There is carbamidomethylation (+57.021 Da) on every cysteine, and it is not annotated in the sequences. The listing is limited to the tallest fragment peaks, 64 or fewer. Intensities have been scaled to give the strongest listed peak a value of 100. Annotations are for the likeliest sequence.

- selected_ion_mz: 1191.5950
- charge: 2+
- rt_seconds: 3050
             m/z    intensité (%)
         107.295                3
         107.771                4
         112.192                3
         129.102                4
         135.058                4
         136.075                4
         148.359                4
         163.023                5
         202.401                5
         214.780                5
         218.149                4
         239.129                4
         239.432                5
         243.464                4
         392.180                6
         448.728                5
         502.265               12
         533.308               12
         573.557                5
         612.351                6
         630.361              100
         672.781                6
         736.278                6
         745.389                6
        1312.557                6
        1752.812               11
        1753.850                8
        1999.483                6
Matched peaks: y2+ = 218.149, y5+ = 533.308, y6+ = 630.361, y7+ = 745.389, b3+ = 392.180, b6+ = 736.278, b11+ = 1312.557, b15+ = 1752.812, y1-H2O+ = 129.102, immonium Y = 136.075
ID: YLDDNDGKYDLIVLDPPAFAK
Confidence: 0.90
Modifications: none
Elemental formula: C110H164N24O35
Calculated monoisotopic mass: 2381.1791 Da
Bonds covered: 7 of 20
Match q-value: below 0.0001
Residues whose order the peaks leave open: Y1-D3, D4-D6, G7-L11, I12-L14, P17-F19, A20-K21

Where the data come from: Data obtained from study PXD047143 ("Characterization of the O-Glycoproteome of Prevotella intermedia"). The sample was obtained from Prevotella intermedia ATCC 25611 = DSM 20706. The sample: strain: ATCC 25611. For digestion, trypsin was used. Data were collected on Orbitrap Fusion Lumos.